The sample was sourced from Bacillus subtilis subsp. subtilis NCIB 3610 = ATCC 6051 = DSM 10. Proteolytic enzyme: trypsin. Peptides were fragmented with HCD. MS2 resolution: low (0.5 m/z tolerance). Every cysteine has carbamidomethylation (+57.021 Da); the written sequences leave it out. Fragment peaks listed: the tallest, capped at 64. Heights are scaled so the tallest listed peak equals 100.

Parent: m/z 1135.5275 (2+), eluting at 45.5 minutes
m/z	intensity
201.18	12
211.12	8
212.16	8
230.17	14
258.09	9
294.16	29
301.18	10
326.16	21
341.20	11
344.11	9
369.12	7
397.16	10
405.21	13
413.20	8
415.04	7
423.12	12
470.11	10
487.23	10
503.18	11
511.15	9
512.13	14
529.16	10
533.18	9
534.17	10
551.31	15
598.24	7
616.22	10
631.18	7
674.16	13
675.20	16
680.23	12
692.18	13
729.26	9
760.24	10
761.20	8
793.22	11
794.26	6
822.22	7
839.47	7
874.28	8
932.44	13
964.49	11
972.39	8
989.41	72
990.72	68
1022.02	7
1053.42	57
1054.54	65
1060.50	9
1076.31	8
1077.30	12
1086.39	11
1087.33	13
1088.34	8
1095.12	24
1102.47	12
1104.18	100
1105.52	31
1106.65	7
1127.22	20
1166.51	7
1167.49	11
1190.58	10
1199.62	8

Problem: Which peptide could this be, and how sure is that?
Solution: EVDANYFQHIPYLEQEM[Oxidation]K, probability 99%

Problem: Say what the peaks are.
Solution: 294.16 y(2) +M[Oxidation]K; 423.12 y(3) +E; 551.31 y(4) +Q; 680.23 y(5) +E; 793.22 y(6) +L; 1053.42 y(8) +PY; 1166.51 y(9) +I; 344.11 b(3) +EVD; 415.04 b(4) +A; 529.16 b(5) +N; 692.18 b(6) +Y; 839.47 b(7) +F; 989.41 b(16)++; 533.18 y(4)-H2O; 534.17 y(4)-NH3; 211.12 b(2)-H2O; 326.16 b(3)-H2O; 397.16 b(4)-H2O; 511.15 b(5)-H2O; 512.13 b(5)-NH3; 674.16 b(6)-H2O; 675.20 b(6)-NH3; 822.22 b(7)-NH3; 1086.39 b(9)-H2O; 1087.33 b(9)-NH3; 201.18 a(2); 794.26 y(6) isotope; 1088.34 b(9)-NH3 isotope

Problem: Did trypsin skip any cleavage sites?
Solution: Missed cleavages: none.

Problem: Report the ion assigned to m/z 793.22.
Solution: m/z 793.22 is labelled y(6), which refers to the last 6 residues (LEQEMK), charge 1+.

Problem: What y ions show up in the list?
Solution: y2, y3, y4, y5, y6, y8 and y9.